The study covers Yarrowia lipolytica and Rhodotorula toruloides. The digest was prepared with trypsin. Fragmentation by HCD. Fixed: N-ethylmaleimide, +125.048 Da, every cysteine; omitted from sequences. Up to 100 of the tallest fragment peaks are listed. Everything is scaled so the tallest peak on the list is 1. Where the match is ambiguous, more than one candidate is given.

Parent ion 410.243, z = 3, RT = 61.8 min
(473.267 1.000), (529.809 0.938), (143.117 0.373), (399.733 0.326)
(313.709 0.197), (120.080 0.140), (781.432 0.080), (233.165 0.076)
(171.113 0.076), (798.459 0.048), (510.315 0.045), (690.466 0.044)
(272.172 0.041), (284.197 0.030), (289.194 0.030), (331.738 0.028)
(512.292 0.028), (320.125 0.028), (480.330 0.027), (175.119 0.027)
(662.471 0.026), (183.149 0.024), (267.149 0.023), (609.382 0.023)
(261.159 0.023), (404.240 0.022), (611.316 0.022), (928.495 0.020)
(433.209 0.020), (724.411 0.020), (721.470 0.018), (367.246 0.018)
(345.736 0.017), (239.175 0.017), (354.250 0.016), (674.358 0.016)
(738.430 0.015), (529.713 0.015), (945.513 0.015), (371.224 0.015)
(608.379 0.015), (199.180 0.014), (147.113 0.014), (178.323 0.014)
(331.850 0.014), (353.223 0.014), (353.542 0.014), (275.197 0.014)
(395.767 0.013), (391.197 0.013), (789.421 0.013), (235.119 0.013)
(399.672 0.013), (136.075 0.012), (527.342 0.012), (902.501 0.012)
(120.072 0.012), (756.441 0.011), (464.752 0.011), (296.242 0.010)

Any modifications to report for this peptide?
None to report.

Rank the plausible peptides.
GLLFGDVVRPR
Estimated confidence: very strong

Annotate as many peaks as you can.
F immonium: 120.080
a2: 143.117
b2: 171.113
y1: 175.119
internal LF-28: 233.165
internal LF: 261.159
y2: 272.172
b3: 284.197
y5^2: 313.709
internal FGD: 320.125
y9^3: 353.542
y6^2: 371.224
y7^2: 399.733
precursor-18^3: 404.240
internal LFGD: 433.209
y8-17^2: 464.752
y8^2: 473.267
y4-17: 510.315
y4: 527.342
y9^2: 529.809
y5-17: 609.382
y6-17: 724.411
y7-17: 781.432
y7: 798.459
y8-17: 928.495